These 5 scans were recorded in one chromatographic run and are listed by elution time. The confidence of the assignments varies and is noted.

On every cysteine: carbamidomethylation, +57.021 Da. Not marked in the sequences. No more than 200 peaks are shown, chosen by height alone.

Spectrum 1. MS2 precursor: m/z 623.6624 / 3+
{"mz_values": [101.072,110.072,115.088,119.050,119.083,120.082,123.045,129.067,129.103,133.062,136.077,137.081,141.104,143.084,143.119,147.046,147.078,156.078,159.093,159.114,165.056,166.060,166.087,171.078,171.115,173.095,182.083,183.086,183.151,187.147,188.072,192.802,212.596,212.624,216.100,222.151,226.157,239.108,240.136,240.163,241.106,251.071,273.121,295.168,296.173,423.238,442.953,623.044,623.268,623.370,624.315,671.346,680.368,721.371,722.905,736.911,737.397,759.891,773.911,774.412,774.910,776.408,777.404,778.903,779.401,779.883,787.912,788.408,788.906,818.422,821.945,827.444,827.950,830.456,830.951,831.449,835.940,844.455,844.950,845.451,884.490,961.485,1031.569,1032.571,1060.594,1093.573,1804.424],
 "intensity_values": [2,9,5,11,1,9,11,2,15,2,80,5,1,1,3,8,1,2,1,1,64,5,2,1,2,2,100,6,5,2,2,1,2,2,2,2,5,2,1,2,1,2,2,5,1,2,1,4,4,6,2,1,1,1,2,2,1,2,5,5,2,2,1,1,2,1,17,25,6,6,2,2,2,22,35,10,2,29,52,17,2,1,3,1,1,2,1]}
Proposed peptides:
#1 TNGVRTFPSVRQSSGLY (prob. 90%)
Fragment assignments: y1 (182.083), y2 (295.168), y10 (1093.573), y12^2+ (671.346), y15^2+ (827.444), b2 (216.100), b3 (273.121), b7 (776.408), b15^2+ (787.912), b16^2+ (844.455), b15-H2O^2+ (778.903), b15-NH3^2+ (779.401), b16-NH3^2+ (835.940), int(GL-CO) (143.119), int(GL) (171.115), imm(Q) (101.072), imm(F) (120.082), imm(Y) (136.077), imm(Y) isotope (137.081), y1 isotope (183.086), y2 isotope (296.173), b15^2+ isotope (788.408), b15^2+ 2nd isotope (788.906), y15^2+ isotope (827.950), b16^2+ isotope (844.950), b16^2+ 2nd isotope (845.451)

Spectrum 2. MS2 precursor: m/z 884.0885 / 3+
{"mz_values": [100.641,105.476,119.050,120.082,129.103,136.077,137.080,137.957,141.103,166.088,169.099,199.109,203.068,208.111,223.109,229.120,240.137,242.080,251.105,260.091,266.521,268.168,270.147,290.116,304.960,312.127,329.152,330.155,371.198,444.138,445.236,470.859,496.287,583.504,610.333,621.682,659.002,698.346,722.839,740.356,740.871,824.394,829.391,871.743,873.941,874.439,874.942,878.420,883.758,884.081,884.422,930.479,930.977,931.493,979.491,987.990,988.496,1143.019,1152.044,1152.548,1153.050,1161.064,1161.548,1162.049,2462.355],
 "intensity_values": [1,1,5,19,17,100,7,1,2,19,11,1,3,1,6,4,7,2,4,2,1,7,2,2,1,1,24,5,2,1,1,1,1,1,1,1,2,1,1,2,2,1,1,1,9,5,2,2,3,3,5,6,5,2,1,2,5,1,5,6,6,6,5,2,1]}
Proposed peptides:
#1 EKNGKAEDNYKTTPAVLDSDGSYF at M+1 (prob. 90%)
Fragment assignments: y1 (166.088), y2 (329.152), b13^2+ (740.356), b15^2+ (824.394), b16^2+ (873.941), b17^2+ (930.479), b18^2+ (987.990), b22^2+ (1161.064), b2-H2O (240.137), b5-H2O^2+ (270.147), b6-H2O (610.333), b18-NH3^2+ (979.491), b22-H2O^2+ (1152.044), int(PA-CO) (141.103), int(PA) (169.099), int(TP) (199.109), int(DS) (203.068), int(SY-CO) (223.109), int(LD) (229.120), int(SDG-H2O) (242.080), int(SY) (251.105), int(SDG) (260.091), int(PAV) (268.168), imm(F) (120.082), imm(Y) (136.077), imm(Y) isotope (137.080), y2 isotope (330.155), b16^2+ isotope (874.439), b16^2+ 2nd isotope (874.942), b17^2+ isotope (930.977), b18^2+ isotope (988.496), b22-H2O^2+ isotope (1152.548), b22-H2O^2+ 2nd isotope (1153.050)

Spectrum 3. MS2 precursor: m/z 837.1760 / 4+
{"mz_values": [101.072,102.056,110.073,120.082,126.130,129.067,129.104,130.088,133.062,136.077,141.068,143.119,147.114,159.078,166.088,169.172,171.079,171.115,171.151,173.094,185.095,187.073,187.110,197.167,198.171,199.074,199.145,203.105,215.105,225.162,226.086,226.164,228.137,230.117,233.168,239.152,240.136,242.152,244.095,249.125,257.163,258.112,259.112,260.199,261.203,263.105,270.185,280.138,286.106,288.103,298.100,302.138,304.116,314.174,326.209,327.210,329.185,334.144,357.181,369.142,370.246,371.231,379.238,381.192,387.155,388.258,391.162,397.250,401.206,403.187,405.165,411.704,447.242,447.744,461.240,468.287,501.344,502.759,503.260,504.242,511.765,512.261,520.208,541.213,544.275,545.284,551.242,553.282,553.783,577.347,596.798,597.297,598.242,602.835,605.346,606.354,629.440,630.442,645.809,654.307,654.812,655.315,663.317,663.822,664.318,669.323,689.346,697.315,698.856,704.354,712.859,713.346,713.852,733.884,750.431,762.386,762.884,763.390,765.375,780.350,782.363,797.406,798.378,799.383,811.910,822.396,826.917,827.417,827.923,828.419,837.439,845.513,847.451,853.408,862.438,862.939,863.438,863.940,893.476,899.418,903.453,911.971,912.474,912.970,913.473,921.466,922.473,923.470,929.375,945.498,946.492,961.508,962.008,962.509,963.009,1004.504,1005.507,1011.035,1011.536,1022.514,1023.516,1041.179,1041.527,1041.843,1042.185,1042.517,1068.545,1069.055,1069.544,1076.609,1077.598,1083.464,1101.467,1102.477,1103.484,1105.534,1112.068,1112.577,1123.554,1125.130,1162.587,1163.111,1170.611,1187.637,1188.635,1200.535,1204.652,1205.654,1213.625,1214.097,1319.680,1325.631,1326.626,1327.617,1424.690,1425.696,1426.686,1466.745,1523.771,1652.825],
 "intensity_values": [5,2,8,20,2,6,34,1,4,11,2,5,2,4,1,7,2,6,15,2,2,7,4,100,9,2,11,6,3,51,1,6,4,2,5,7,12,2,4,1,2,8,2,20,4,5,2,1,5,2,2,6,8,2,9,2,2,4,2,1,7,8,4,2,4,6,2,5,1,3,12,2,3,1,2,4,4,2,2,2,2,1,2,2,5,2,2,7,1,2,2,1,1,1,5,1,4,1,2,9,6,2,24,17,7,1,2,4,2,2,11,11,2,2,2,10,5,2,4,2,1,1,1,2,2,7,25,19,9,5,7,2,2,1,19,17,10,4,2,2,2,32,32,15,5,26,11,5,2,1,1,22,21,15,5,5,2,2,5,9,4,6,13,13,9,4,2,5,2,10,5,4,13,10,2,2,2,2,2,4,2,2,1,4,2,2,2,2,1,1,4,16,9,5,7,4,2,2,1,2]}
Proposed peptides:
#1 [Delta:H(2)C(2)]-VVTAAHCGVTTSDVVVAGEFDQGSSSEKIQKL (prob. 85%)
Fragment assignments: y2 (260.199), y3 (388.258), y4 (501.344), y5 (629.440), y7 (845.513), y10 (1076.609), y11 (1204.652), y11^2+ (602.835), y12 (1319.680), y13 (1466.745), y13^2+ (733.884), y15 (1652.825), y15^2+ (826.917), y16^2+ (862.438), y17^2+ (911.971), y18^2+ (961.508), y19^2+ (1011.035), y20^2+ (1068.545), y21^2+ (1112.068), y22^2+ (1162.587), y30^3+ (1041.179), b2 (225.162), b3 (326.209), b4 (397.250), b5 (468.287), b6 (605.346), b7 (765.375), b8 (822.396), b8^2+ (411.704), b9 (921.466), b9^2+ (461.240), b10 (1022.514), b10^2+ (511.765), b11 (1123.554), b13 (1325.631), b13^2+ (663.317), b14 (1424.690), b14^2+ (712.859), b15 (1523.771), b15^2+ (762.386), b16^2+ (811.910), b17^2+ (847.451), y3-H2O (370.246), y3-NH3 (371.231), y11-NH3 (1187.637), b4-H2O (379.238), b9-H2O (903.453), b10-H2O (1004.504), b10-H2O^2+ (502.759), b11-H2O (1105.534), b11-H2O^2+ (553.282), b12-H2O^2+ (596.798), b13-H2O^2+ (654.307), a2 (197.167), a6 (577.347), a9 (893.476), int(AG) (129.067), int(VA-CO) (143.119), int(GE-CO) (159.078), int(VA) (171.115), int(VV-CO) (171.151), int(TA) (173.094), int(TT-H2O) (185.095), int(GE) (187.073), int(DV-CO) (187.110), int(VV) (199.145), int(TT) (203.105), int(DV) (215.105), int(VAG) (228.137), int(IQ) (242.152), int(DQ) (244.095), int(QK) (257.163), int(AGE) (258.112), int(FD) (263.105), int(VVA) (270.185), int(TSD-H2O) (286.106), int(HC) (298.100), int(SDV) (302.138), int(TSD) (304.116), int(DVV) (314.174), int(GEF) (334.144), int(VAGE) (357.181), int(TAAH) (381.192), int(FDQ) (391.162), int(SDVV) (401.206), int(TSDV) (403.187), int(TTSD) (405.165), int(EFDQ) (520.208), imm(Q) (101.072), imm(E) (102.056), imm(H) (110.073), imm(F) (120.082), a2 isotope (198.171), b2 isotope (226.164), int(AGE) isotope (259.112), y2 isotope (261.203), b3 isotope (327.210), b10-H2O^2+ isotope (503.260), b10^2+ isotope (512.261), b11-H2O^2+ isotope (553.783), b12-H2O^2+ isotope (597.297), b6 isotope (606.354), y5 isotope (630.442), b13-H2O^2+ isotope (654.812), b13-H2O^2+ 2nd isotope (655.315), b13^2+ isotope (663.822), b13^2+ 2nd isotope (664.318), b15^2+ isotope (762.884), b15^2+ 2nd isotope (763.390), y15^2+ isotope (827.417), y15^2+ 2nd isotope (827.923), y15^2+ 3rd isotope (828.419), y16^2+ isotope (862.939), y16^2+ 2nd isotope (863.438), y16^2+ 3rd isotope (863.940), y17^2+ isotope (912.474), y17^2+ 2nd isotope (912.970), y17^2+ 3rd isotope (913.473), b9 isotope (922.473), b9 2nd isotope (923.470), y18^2+ isotope (962.008), y18^2+ 2nd isotope (962.509), y18^2+ 3rd isotope (963.009), b10-H2O isotope (1005.507), y19^2+ isotope (1011.536), b10 isotope (1023.516), y21^2+ isotope (1112.577), y11-NH3 isotope (1188.635), y11 isotope (1205.654), b13 isotope (1326.626), b14 isotope (1425.696)

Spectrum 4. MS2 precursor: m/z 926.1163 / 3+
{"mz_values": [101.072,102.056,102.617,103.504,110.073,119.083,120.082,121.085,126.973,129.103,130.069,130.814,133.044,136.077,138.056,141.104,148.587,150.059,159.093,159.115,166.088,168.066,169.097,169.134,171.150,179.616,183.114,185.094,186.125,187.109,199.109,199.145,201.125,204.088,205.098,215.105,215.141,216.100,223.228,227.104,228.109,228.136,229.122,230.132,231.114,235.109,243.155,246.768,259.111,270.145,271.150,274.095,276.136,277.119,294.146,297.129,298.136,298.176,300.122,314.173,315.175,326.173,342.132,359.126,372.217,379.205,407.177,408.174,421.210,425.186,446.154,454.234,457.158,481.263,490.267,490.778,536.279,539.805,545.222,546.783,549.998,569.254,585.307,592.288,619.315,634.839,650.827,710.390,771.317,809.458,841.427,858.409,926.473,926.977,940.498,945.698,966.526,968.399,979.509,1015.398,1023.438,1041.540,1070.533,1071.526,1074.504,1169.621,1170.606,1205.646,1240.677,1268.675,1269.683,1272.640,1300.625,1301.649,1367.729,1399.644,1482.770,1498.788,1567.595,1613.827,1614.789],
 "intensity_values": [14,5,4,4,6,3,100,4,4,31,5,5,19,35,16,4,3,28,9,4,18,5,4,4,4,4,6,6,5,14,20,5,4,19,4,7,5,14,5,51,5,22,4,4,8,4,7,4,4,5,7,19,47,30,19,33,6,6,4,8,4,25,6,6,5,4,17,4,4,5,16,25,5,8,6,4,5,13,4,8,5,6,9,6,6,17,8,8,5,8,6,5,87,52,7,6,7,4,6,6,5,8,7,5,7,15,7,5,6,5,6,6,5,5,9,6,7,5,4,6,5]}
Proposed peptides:
#1 [Delta:H(2)C(2)]-MISRTPEVTCVVVDVSQDDPEVQF (prob. 30%)
Fragment assignments: y1 (166.088), y2 (294.146), y5 (619.315), b2 (271.150), b7 (841.427), b8 (940.498), b9 (1041.540), b11 (1300.625), b11^2+ (650.827), b13 (1498.788), b14 (1613.827), y2-H2O (276.136), y2-NH3 (277.119), y23-NH3^2+ (1301.649), b10-H2O^2+ (592.288), a1 (130.069), a2 (243.155), int(VVD) (314.173), int(PEV) (326.173), int(DPE) (342.132), int(SQDD) (446.154), int(PEVQ) (454.234), int(DDPE) (457.158), imm(Q) (101.072), imm(E) (102.056), imm(F) (120.082), imm(C(cam)) (133.044), imm(F) isotope (121.085), int(VVD) isotope (315.175)

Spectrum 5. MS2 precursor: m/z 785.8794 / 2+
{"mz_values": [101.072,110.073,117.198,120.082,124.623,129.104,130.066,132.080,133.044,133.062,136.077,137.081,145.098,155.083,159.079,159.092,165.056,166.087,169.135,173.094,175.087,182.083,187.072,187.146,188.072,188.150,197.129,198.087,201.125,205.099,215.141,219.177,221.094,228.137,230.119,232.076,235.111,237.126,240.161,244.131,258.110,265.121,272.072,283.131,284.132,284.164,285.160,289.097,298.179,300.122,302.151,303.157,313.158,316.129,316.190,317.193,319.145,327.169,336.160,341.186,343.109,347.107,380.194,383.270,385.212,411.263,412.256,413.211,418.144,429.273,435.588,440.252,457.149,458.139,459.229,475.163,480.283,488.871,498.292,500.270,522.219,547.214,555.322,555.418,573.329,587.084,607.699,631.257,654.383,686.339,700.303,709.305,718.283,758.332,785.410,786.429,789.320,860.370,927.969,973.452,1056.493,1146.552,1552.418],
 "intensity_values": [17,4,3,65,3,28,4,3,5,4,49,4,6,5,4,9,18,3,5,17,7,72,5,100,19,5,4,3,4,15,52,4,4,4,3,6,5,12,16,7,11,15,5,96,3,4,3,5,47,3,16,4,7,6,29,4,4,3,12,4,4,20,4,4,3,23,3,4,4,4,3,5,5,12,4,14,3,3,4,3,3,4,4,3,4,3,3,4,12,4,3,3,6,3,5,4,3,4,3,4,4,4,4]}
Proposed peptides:
#1 TLTISGVQCADAATY (prob. 99%)
Fragment assignments: y1 (182.083), y2 (283.131), b2 (215.141), b3 (316.190), b4 (429.273), b6 (573.329), b11 (1146.552), y2-H2O (265.121), y3-H2O (336.160), y5-H2O (522.219), b2-H2O (197.129), b3-H2O (298.179), b4-H2O (411.263), b5-H2O (498.292), b6-H2O (555.322), b7-H2O (654.383), a2 (187.146), int(AT-CO) (145.098), int(AT-H2O) (155.083), int(AD-CO) (159.079), int(AT) (173.094), int(AD) (187.072), int(IS) (201.125), int(VQ) (228.137), int(CA) (232.076), int(SGV) (244.131), int(ADA) (258.110), int(GVQ) (285.160), int(QC) (289.097), int(CAD) (347.107), int(CADA) (418.144), int(QCAD) (475.163), imm(Q) (101.072), imm(C(cam)) (133.044), imm(Y) (136.077), imm(Y) isotope (137.081), a2 isotope (188.150), y2 isotope (284.132), b3 isotope (317.193)

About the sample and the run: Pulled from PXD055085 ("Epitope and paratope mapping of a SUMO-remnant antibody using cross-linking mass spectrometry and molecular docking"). The sample under study is from Oryctolagus sp. 'Rabbit_OD'. Antibody denatured in SDC/TCEP, alkylated with chloroacetamide, digested with various proteases (trypsin, chymotrypsin, LysC, GluC, AspN, others); antibody-peptide complexes cross-linked with DSS, DSSO or TBDSPP; nanoLC-MS/MS on Orbitrap instruments, some with FAIMS. Sample conditions: material: purified SUMO-remnant antibody; treatment: cross-linked with NQTGG peptide (DSS). Digested with chymotrypsin.